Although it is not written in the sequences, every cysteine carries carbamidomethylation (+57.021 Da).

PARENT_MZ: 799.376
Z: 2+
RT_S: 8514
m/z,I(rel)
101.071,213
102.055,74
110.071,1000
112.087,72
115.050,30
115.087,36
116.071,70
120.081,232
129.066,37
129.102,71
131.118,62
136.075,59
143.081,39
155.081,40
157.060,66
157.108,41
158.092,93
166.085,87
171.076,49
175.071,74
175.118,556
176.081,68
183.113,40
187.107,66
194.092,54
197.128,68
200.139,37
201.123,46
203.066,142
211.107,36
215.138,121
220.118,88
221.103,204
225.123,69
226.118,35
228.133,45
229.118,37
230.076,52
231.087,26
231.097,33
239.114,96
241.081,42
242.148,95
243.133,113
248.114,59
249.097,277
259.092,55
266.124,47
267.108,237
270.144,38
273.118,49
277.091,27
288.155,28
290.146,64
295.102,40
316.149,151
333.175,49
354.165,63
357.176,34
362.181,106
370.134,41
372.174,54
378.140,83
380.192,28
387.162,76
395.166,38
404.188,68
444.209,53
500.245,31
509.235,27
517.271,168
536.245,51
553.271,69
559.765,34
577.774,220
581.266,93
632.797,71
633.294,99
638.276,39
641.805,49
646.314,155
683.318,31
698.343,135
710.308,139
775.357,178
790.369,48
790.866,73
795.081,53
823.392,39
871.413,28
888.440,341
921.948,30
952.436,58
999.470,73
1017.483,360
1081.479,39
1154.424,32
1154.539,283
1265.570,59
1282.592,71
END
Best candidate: SDIQHELEELNDR
Probability correct: 99%
PTMs: none | Formula: C65H104N20O27 | Theoretical neutral mass: 1596.7380 Da | Backbone bonds with an ion: 11 of 12 | Order taken from the database: S1-D2
Annotation: imm Q 101.07 | imm E 102.06 | imm H 110.07 | imm R-NH3 112.09 | y1-H2O+ 157.11 | y1-NH3+ 158.09 | a2+ 175.07 | y1+ 175.12 | internal LN-CO 200.14 | internal DI-CO 201.12 | b2+ 203.07 | internal EL-CO 215.14 | internal EL-H2O 225.12 | internal LN 228.13 | internal DI 229.12 | internal ND 230.08 | internal EE-CO 231.10 | internal HE-CO 239.11 | internal EE-H2O 241.08 | internal IQ 242.15 | internal EL 243.13 | internal HE-H2O 249.10 | internal EE 259.09 | internal QH 266.12 | internal HE 267.11 | y2-NH3+ 273.12 | a3+ 288.16 | y2+ 290.15 | b3+ 316.15 | internal ELE-H2O 354.17 | internal DIQ 357.18 | internal HEL-H2O 362.18 | internal ELE 372.17 | internal HEL 380.19 | y3-NH3+ 387.16 | internal QHE 395.17 | y3+ 404.19 | b4+ 444.21 | y4-NH3+ 500.25 | internal HELE 509.24 | y4+ 517.27 | a5+ 553.27 | y9++ 577.77 | b5+ 581.27 | y10-H2O++ 632.80 | y10-NH3++ 633.29 | y10++ 641.81 | y5+ 646.31 | y11++ 698.34 | b6+ 710.31 | y6+ 775.36 | prec-H2O++ 790.37 | prec-NH3++ 790.87 | b7+ 823.39 | y7-NH3+ 871.41 | y7+ 888.44 | b8+ 952.44 | y8-H2O+ 999.47 | y8+ 1017.48 | b9+ 1081.48 | y9+ 1154.54 | y10-NH3+ 1265.57 | y10+ 1282.59

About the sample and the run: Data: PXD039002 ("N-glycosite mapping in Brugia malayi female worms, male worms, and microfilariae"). Sample organism: Brugia malayi. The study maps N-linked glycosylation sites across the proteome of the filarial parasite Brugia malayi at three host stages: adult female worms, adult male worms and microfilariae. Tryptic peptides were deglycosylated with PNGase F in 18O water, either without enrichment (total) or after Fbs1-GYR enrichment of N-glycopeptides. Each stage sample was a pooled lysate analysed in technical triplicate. Sample details: material: whole worms; time: adult male; treatment: PNGase F deglycosylation in 18O water; extract: total tryptic peptides (no enrichment). The digest was prepared with trypsin. Acquisition was done on Q Exactive.